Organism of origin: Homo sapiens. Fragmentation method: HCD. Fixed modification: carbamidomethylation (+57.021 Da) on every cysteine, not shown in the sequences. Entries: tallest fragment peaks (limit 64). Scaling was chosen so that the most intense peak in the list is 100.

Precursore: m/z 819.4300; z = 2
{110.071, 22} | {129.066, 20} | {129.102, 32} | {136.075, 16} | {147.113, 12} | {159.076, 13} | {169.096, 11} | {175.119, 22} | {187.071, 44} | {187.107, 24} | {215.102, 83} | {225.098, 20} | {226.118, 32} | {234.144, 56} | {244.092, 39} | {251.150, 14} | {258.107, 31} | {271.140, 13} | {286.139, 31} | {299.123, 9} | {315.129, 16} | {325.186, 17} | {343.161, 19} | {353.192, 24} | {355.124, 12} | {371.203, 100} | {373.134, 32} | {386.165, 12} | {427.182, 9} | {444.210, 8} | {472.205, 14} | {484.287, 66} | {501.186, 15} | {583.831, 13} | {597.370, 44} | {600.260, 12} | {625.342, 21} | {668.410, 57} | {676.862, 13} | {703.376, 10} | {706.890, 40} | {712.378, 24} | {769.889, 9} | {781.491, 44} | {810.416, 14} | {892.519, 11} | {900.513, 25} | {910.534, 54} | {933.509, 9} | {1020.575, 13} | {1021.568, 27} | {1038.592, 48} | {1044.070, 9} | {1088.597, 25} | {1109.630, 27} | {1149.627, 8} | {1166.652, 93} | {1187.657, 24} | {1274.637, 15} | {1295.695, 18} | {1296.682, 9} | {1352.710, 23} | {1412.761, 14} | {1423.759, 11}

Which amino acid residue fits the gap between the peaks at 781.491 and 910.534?
Peak-to-peak difference 129.043; matches glutamate (E), residue mass 129.043.

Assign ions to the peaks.
y1	147.113
y2	234.144
y3	371.203
y4	484.287
y5	597.370
y6	668.410
y7	781.491
y8	910.534
y9	1038.592
y10	1109.630
y11	1166.652
y11^2	583.831
y12	1295.695
y13	1352.710
y13^2	676.862
y14	1423.759
y14^2	712.378
y15^2	769.889
b2	215.102
b3	286.139
b4	343.161
b5	472.205
b7	600.260
y1-18	129.102
y3-18	353.192
y8-18	892.519
y9-18	1020.575
y9-17	1021.568
y11-17	1149.627
y14-18^2	703.376
a2	187.107
a5	444.210
precursor-18^2	810.416
internal AG	129.066
internal DA-28	159.076
internal DA	187.071
internal HS	225.098
internal DAG	244.092
internal LH	251.150
internal QE	258.107
internal AGEG	315.129
internal DAGE	373.134
internal EGAQ	386.165
immonium H	110.071

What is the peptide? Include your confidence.
* VDAGEGAQELALLHSK (99%)

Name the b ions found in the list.
b2, b3, b4, b5 and b7.